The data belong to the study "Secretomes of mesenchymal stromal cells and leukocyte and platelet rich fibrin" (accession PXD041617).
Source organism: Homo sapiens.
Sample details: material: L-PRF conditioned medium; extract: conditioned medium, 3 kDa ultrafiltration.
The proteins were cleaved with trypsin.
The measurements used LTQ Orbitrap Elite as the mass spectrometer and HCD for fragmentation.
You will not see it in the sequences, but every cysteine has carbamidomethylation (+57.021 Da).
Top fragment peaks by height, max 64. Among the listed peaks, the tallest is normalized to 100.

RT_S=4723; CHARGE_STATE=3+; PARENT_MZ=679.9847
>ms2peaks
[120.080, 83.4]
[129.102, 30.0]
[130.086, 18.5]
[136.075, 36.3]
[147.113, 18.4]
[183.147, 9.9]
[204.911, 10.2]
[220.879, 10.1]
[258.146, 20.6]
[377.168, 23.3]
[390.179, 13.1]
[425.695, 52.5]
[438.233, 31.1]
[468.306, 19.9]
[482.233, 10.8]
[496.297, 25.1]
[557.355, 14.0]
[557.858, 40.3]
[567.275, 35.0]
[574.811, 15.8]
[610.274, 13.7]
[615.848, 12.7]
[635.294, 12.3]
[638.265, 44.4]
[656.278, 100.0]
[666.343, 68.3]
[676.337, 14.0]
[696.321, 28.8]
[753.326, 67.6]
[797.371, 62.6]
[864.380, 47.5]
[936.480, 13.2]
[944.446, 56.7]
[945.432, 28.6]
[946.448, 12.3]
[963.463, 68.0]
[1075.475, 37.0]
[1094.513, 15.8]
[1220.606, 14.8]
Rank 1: AGFHQDPPLMFTEEYQK
ID confidence: 99%
Mods: none
Chemical formula: C93H132N22O28S
Monoisotopic mass: 2036.9302 Da
Intensity explained: 70%
Taxon: Homo sapiens
Order not fixed by the main ion series: A1-D6, Y15-Q16
Peak identities:
656.28	b6
120.08	immonium F
963.46	b9
753.33	b7
797.37	y6
944.45	y7
425.70	b8++
638.27	b6-H2O
1075.48	y8
136.08	immonium Y
567.28	y4
438.23	y3
129.10	y1-H2O
696.32	y5
377.17	b7++
258.15	y2-NH3
130.09	y1-NH3
147.11	y1
1094.51	b10
390.18	y6-H2O++
946.45	b9-NH3
482.23	b9++